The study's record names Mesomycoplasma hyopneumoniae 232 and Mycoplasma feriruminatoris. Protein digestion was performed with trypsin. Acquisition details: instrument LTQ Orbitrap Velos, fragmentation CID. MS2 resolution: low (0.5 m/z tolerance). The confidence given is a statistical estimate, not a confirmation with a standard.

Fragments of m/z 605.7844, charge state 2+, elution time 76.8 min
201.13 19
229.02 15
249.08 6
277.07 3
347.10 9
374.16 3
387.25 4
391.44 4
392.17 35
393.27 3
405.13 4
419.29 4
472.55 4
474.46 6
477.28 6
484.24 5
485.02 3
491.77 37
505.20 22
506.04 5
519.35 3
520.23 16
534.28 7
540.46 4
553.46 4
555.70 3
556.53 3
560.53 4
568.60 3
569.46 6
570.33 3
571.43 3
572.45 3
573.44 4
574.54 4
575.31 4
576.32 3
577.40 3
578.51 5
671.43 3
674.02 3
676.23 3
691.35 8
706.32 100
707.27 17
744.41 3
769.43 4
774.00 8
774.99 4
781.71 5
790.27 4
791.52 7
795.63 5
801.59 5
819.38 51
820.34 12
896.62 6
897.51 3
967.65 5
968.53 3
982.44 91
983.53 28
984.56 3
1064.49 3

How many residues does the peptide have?
It has 9 residues.

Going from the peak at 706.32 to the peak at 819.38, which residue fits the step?
The difference is 113.06, which corresponds to leucine or isoleucine (L/I), residue mass 113.08.

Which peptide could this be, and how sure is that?
DIYIWDEEK (99%)

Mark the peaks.
706.32 [y5] | 982.44 [y7] | 819.38 [y6] | 491.77 [y7(2+)] | 392.17 [b3] | 983.53 [y7 isotope] | 505.20 [b4] | 201.13 [a2] | 707.27 [y5 isotope] | 520.23 [y4] | 229.02 [b2] | 820.34 [y6 isotope] | 691.35 [b5] | 477.28 [a4] | 506.04 [b4 isotope] | 405.13 [y3] | 387.25 [y3-18] | 393.27 [b3 isotope] | 1064.49 [b8] | 374.16 [b3-18]

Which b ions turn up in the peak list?
b2, b3, b4, b5 and b8.

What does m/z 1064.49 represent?
The signal at m/z 1064.49 corresponds to b8, namely the first 8 residues (DIYIWDEE), charge 1+.

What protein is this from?
DNA topoisomerase (ATP-hydrolyzing) (parE, Q602B5, Mesomycoplasma hyopneumoniae), residues 543 to 551.

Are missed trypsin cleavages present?
Count: 0.